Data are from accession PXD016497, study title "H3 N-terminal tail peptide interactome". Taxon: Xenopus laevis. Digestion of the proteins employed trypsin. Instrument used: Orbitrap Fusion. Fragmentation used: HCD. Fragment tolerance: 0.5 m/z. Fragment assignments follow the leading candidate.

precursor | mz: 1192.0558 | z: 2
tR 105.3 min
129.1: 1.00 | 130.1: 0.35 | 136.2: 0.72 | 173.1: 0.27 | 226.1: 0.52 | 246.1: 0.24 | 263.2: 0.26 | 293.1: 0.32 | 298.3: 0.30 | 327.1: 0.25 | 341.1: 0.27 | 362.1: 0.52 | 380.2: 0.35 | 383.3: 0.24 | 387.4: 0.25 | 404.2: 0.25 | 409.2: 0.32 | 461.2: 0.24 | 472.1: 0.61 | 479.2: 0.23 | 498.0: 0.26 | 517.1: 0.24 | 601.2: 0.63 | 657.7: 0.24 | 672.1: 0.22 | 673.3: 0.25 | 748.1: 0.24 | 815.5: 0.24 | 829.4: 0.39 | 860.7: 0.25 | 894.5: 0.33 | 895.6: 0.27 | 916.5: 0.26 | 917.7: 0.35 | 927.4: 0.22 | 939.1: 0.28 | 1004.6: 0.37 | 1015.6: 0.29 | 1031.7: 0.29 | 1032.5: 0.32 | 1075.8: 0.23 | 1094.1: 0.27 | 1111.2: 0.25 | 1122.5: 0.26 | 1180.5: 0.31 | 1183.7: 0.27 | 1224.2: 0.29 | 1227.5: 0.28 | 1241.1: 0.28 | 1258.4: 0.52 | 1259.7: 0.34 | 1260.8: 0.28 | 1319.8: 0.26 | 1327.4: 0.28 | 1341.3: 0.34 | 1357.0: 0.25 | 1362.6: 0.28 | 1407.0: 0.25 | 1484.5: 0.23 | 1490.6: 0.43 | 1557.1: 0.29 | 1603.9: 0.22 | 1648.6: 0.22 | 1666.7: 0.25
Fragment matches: 246.1 -> y(2), 472.1 -> y(4), 601.2 -> y(5), 829.4 -> y(7), 916.5 -> y(8), 1031.7 -> y(9), 1258.4 -> y(11), 1490.6 -> y(13), 1603.9 -> y(14), 293.1 -> b(2), 380.2 -> b(3), 479.2 -> b(4), 362.1 -> b(3)-H2O, 461.2 -> b(4)-H2O
What it could be:
  YESVISTLCENLDSLDEPEAR, 99%
Modifications: none | Chemical formula: C100H159N25O40S | Monoisotopic mass: 2382.0897 Da | Error: +3.1 ppm | Explained intensity: 26% | Cleavages seen: 12 of 20